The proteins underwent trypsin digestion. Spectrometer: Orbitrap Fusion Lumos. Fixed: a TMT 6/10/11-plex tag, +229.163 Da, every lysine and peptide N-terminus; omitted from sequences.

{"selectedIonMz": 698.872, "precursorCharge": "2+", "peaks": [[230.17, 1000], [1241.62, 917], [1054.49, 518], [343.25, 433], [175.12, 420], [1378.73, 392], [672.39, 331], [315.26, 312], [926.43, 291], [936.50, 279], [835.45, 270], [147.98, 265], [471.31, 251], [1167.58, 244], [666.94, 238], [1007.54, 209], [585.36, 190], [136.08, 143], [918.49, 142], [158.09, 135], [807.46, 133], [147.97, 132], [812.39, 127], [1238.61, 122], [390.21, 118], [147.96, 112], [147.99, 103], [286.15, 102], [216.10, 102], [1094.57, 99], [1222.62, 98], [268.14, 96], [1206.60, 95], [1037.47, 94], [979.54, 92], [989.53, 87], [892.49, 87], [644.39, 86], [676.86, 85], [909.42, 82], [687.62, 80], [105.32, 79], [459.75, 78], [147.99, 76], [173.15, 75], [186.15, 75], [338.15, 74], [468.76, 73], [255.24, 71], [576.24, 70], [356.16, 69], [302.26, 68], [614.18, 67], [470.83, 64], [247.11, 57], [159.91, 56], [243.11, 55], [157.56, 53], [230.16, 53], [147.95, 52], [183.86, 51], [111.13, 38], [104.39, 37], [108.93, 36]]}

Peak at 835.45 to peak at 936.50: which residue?
The residue matching the gap of 101.05 is threonine (T), residue mass 101.05.

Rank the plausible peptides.
1) LQNSYTASQR (99%)

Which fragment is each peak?
175.12 (y1) | 390.21 (y3) | 812.39 (y7) | 926.43 (y8) | 1054.49 (y9) | 343.25 (b1) | 471.31 (b2) | 585.36 (b3) | 672.39 (b4) | 835.45 (b5) | 936.50 (b6) | 1007.54 (b7) | 1094.57 (b8) | 1222.62 (b9) | 158.09 (y1-NH3) | 286.15 (y2-NH3) | 1037.47 (y9-NH3) | 918.49 (b6-H2O) | 989.53 (b7-H2O) | 315.26 (a1) | 644.39 (a4) | 807.46 (a5) | 979.54 (a7) | 216.10 (internal SQ) | 243.11 (internal QN) | 136.08 (immonium Y) | 230.17 (intact tag)

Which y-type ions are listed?
y1, y3, y7, y8 and y9.

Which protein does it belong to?
Tight junction associated protein 1 (TJAP1, A0A8C0S0C7), residues 108 to 117.